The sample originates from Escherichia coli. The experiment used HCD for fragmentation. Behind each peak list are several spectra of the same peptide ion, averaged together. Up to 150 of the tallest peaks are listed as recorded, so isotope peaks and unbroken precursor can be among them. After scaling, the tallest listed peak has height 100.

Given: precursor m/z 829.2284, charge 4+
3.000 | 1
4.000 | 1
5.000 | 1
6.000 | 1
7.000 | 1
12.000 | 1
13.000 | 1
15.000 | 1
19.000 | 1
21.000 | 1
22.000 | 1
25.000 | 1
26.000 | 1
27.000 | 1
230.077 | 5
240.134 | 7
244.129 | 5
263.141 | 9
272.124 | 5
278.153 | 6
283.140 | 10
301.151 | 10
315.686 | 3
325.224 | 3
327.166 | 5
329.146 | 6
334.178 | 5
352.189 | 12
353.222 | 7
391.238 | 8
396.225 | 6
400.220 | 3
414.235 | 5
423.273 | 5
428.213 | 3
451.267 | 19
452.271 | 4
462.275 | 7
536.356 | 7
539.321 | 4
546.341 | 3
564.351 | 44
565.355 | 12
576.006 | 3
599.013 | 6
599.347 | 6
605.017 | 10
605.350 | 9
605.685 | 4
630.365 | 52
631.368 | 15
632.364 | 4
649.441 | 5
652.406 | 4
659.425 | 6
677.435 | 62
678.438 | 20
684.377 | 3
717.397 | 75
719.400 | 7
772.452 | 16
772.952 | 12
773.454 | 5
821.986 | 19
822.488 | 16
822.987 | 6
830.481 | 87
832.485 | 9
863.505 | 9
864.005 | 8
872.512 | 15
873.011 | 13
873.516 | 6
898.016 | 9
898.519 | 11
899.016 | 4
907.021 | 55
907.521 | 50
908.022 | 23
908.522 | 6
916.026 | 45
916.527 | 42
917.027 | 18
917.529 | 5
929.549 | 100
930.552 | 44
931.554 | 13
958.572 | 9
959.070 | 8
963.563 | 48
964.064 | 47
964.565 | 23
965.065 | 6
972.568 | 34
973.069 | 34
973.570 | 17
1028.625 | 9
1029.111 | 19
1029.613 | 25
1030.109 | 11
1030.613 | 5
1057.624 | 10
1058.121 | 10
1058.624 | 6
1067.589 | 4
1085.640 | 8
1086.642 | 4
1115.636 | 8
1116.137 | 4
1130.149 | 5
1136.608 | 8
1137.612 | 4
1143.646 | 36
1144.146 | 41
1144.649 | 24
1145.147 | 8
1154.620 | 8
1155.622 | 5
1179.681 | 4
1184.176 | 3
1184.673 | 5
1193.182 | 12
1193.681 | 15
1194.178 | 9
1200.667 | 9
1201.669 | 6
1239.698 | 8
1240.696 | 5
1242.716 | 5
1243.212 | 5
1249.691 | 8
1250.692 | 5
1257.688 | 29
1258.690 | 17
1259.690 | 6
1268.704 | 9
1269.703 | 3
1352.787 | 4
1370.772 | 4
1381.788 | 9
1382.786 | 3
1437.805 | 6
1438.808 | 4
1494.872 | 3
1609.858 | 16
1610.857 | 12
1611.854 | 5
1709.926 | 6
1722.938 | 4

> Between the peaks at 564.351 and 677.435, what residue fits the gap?
The residue mass of leucine or isoleucine (L/I) is 113.084, which matches the gap of 113.084.

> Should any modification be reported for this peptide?
Yes. To report: deamidation on N21.

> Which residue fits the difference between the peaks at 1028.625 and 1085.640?
With a residue mass of 57.021, glycine (G) matches the gap of 57.015.

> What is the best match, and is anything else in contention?
1. TVLHLIPSGILRENVTSIIGN(+0.98)GVVLSPAALMK (99%)

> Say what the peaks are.
929.549 (y9), 717.397 (y7), 677.435 (b6), 907.021 (b17-H2O 2+), 630.365 (y6), 907.521 (b17-H2O 2+ isotope), 963.563 (b18-H2O 2+), 964.064 (b18-H2O 2+ isotope), 916.026 (b17 2+), 930.552 (y9 isotope), 564.351 (b5), 916.527 (b17 2+ isotope), 1144.146 (b22 2+ isotope), 1143.646 (b22 2+), 972.568 (b18 2+), 973.069 (b18 2+ isotope), 1257.688 (y13), 1029.613 (b19 2+ isotope), 1144.649 (b22 2+ 2nd isotope), 964.565 (b18-H2O 2+ 2nd isotope), 908.022 (b17-H2O 2+ 2nd isotope), 678.438 (b6 isotope), 451.267 (b4), 1029.111 (b19 2+), 821.986 (b15 2+), 917.027 (b17 2+ 2nd isotope), 1258.690 (y13 isotope), 973.570 (b18 2+ 2nd isotope), 822.488 (b15 2+ isotope), 772.452 (b14 2+), 1193.681 (b23 2+ isotope), 631.368 (y6 isotope), 872.512 (b16 2+), 873.011 (b16 2+ isotope), 931.554 (y9 2nd isotope), 772.952 (b14 2+ isotope), 565.355 (b5 isotope), 1193.182 (b23 2+), 1030.109 (b19 2+ 2nd isotope), 1058.121 (b20 2+ isotope), 1057.624 (b20 2+), 1200.667 (y12), 1028.625 (y10), 863.505 (b16-H2O 2+), 1194.178 (b23 2+ 2nd isotope), 1085.640 (y11), 391.238 (y3), 864.005 (b16-H2O 2+ isotope), 1145.147 (b22 2+ 3rd isotope), 240.134 (int. PAA), 462.275 (y4), 536.356 (a5), 353.222 (int. PAAL), 278.153 (y2), 329.146 (int. GN(+0.98)GV), 1259.690 (y13 2nd isotope), 965.065 (b18-H2O 2+ 3rd isotope), 659.425 (b6-H2O), 822.987 (b15 2+ 2nd isotope), 1058.624 (b20 2+ 2nd isotope), 873.516 (b16 2+ 2nd isotope), 908.522 (b17-H2O 2+ 3rd isotope), 1201.669 (y12 isotope), 327.166 (int. SPAA), 773.454 (b14 2+ 2nd isotope), 230.077 (int. GN(+0.98)G), 649.441 (a6), 1243.212 (b24 2+ isotope), 1030.613 (b19 2+ 3rd isotope), 423.273 (a4), 917.529 (b17 2+ 3rd isotope), 1242.716 (b24 2+), 1184.673 (b23-H2O 2+ isotope), 272.124 (int. N(+0.98)GV), 1086.642 (y11 isotope), 452.271 (b4 isotope), 1370.772 (y14), 632.364 (y6 2nd isotope), 315.686 (y6 2+), 1184.176 (b23-H2O 2+), 546.341 (b5-H2O)